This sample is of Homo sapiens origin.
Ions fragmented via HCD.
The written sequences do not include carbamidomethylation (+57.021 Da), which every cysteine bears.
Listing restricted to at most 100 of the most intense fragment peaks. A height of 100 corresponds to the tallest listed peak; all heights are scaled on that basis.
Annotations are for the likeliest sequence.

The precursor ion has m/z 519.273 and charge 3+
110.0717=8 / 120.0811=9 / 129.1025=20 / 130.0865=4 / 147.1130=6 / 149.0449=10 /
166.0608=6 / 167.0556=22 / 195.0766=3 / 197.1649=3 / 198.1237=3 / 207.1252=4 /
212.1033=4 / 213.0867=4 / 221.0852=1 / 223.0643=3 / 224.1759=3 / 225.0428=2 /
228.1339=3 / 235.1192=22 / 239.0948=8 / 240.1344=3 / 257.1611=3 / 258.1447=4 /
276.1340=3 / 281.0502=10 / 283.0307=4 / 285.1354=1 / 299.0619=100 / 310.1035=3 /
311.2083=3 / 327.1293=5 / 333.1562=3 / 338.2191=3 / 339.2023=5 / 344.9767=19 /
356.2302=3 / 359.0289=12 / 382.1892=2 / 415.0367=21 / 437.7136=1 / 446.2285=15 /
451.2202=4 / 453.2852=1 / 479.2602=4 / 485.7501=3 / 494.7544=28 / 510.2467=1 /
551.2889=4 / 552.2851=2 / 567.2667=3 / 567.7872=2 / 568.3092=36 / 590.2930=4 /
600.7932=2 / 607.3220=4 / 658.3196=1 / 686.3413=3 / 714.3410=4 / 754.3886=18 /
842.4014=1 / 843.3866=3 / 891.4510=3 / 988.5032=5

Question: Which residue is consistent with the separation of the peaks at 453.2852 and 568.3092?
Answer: Difference 115.0240, in line with aspartate (D) (residue mass 115.0269).

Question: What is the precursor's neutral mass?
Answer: 1554.797 Da, where the mass equals 3 times (m/z − 1.00728).

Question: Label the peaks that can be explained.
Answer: y1 (147.1130), y4 (479.2602), y4 2+ (240.1344), y5 (607.3220), y6 (754.3886), y7 (891.4510), y7 2+ (446.2285), y8 (988.5032), y8 2+ (494.7544), y10 2+ (600.7932), b3 (356.2302), b4 (453.2852), b5 (568.3092), b10 2+ (567.7872), y1-H2O (129.1025), y1-NH3 (130.0865), y2-H2O (257.1611), y2-NH3 (258.1447), y5-NH3 (590.2930), y7-NH3 2+ (437.7136), b2-H2O (224.1759), b3-H2O (338.2191), b3-NH3 (339.2023), b5-NH3 (551.2889), int NPD (327.1293), int FQG (333.1562), int PHF (382.1892), int PHFQ (510.2467), int PHFQG (567.2667), int PHFQGF (714.3410), Imm-H (110.0717), Imm-F (120.0811)

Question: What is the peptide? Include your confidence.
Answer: KLNPDPHFQGFQK
Probability correct: 0.99

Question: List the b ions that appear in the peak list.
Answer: b3, b4, b5 and b10.

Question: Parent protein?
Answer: Holliday junction recognition protein (HJURP, Q8NCD3), residues 626 to 638.

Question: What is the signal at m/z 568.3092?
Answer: m/z 568.3092 is assigned as b5, that is, the first 5 residues (KLNPD), charge 1+.

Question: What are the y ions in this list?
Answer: y1, y4, y5, y6, y7, y8 and y10.